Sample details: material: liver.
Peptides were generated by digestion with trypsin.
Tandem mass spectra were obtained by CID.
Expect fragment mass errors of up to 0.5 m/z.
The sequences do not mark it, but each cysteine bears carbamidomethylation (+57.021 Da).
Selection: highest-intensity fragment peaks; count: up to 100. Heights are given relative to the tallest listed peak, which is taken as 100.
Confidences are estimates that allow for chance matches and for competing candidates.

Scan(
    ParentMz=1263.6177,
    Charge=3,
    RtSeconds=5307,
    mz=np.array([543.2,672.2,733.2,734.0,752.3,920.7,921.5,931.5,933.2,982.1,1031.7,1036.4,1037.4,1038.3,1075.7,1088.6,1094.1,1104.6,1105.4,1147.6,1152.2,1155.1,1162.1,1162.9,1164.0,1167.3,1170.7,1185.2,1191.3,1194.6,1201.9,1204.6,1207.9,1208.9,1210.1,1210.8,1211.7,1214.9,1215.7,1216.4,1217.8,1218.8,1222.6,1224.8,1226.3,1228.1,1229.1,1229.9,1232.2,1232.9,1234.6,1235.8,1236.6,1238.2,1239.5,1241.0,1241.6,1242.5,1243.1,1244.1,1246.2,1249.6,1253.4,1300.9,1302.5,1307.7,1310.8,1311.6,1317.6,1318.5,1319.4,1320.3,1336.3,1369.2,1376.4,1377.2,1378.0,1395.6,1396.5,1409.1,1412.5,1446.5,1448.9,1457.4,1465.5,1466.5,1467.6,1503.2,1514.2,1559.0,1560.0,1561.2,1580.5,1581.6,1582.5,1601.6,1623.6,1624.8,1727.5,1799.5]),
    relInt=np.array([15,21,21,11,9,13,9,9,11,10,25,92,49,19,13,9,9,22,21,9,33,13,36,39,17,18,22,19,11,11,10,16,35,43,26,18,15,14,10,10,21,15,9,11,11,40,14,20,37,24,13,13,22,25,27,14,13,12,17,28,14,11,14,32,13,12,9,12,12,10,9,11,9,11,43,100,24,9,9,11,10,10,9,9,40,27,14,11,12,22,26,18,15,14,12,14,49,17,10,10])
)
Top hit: LVLNKNPVNYFAEVEQMAFDPSNMPPGIEPSPDK picked at isotope +1
Certainty: 0.65
Other possibilities: LVLNKNPVNYFAEVEQMAFDPSN(+0.98)MPPGIEPSPDK (confidence 0.10)
Measured neutral mass: 3787.831 Da (M+1 peak)
Assigned peaks (first sequence):
mz,ion
543.2,y5
672.2,y6
1036.4,y10
1465.5,y14
1094.1,y20++
1207.9,y22++
1104.6,b19++
1162.1,b20++
1376.4,b24++
1559.0,b28++
1623.6,b29++
1037.4,y10 iso1
1466.5,y14 iso1